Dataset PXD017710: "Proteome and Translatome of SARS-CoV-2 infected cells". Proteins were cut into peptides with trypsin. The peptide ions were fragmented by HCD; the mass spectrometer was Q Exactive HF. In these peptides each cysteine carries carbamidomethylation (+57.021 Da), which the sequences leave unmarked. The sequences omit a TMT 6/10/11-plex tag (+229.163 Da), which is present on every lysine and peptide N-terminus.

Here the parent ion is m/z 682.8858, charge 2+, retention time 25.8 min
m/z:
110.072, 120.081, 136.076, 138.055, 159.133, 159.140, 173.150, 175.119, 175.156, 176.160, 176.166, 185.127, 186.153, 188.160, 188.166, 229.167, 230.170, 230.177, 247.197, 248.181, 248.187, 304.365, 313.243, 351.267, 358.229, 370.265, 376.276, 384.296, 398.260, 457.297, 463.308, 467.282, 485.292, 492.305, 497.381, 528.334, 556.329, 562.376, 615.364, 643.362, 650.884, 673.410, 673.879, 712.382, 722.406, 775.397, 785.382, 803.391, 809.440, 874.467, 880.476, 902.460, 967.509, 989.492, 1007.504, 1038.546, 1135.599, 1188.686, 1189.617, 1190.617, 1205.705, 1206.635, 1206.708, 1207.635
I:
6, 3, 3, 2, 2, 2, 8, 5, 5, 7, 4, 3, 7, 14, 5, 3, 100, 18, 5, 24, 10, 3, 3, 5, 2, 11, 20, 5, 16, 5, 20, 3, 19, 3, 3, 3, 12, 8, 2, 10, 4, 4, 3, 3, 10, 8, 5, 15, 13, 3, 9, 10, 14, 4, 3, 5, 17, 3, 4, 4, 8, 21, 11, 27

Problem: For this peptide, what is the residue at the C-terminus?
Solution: Lysine, symbol K.

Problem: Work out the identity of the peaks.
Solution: 376.276: y1 | 463.308: y2 | 562.376: y3 | 722.406: y4 | 809.440: y5 | 880.476: y6 | 967.509: y7 | 1038.546: y8 | 398.260: b2 | 485.292: b3 | 556.329: b4 | 643.362: b5 | 803.391: b6 | 902.460: b7 | 989.492: b8 | 467.282: b3-H2O | 785.382: b6-H2O | 370.265: a2 | 457.297: a3 | 528.334: a4 | 615.364: a5 | 775.397: a6 | 874.467: a7 | 673.879: precursor-H2O²⁺ | 230.170: tag ion

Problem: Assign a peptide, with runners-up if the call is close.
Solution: PASASCVSK
Estimated probability: 0.99
Could also be: -

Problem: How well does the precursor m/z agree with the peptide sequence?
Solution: The computed m/z is 682.8840; the error is therefore +2.6 ppm.

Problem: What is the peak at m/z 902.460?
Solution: The ion at m/z 902.460 is b7, corresponding to the first 7 residues (PASASCV), charge 1+.